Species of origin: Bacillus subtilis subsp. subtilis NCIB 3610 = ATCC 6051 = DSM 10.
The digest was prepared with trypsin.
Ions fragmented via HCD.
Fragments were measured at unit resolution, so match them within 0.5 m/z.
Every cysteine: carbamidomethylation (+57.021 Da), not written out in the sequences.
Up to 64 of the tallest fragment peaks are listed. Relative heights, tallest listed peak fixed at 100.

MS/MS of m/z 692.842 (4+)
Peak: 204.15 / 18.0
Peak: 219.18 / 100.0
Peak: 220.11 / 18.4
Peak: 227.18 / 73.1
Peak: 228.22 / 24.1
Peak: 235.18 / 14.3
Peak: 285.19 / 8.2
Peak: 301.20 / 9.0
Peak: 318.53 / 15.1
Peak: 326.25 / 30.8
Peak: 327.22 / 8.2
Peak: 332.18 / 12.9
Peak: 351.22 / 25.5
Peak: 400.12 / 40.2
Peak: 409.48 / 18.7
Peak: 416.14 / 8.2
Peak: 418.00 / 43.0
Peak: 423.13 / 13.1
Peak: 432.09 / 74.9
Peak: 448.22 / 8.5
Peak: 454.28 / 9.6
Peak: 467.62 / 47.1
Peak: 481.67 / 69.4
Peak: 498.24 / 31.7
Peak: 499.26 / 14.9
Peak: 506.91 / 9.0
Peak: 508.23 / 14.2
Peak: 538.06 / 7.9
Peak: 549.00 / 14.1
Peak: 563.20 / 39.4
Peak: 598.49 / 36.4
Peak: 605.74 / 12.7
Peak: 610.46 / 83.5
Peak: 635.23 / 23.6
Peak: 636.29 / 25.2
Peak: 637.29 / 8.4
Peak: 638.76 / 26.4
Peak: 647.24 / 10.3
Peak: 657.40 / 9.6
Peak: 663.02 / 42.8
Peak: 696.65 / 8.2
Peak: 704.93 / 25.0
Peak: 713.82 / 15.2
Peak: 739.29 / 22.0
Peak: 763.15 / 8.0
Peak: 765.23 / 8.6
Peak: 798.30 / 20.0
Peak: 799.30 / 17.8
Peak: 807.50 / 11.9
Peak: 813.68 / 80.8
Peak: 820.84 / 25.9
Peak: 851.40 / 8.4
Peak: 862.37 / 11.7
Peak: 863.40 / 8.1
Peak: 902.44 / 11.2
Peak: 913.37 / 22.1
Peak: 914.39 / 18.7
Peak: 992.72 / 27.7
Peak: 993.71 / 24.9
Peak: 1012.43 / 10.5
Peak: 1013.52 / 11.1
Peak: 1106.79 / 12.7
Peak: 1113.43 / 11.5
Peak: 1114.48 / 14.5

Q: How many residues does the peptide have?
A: Residues: 24.

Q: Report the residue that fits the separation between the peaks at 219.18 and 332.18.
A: The spacing of 113.00 matches leucine or isoleucine (L/I), whose residue mass is 113.08.

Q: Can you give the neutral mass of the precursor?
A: The calculation (m/z − 1.00728) × 4 returns 2767.339 Da.

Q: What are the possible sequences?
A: SMLPEVKPSSHVYAETVDYHFFGK
Confidence in the match: 0.99
Other possibilities: none close

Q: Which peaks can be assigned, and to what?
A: y2 = 204.15 | b2 = 219.18 | b3 = 332.18 | y3 = 351.22 | y4 = 498.24 | y8^2 = 506.91 | y5 = 635.23 | b6 or y11^2 = 657.40 | y18^3 = 704.93 | y12^2 = 739.29 | y6 = 798.30 | y7 = 913.37 | y17^2 = 992.72 | y8 = 1012.43 | y9 = 1113.43

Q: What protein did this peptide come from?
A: Glycerol kinase (glpK, P18157), residues 211 to 234.

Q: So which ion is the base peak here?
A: The peak at m/z 219.18 belongs to b2, i.e. the first 2 residues (SM), charge 1+.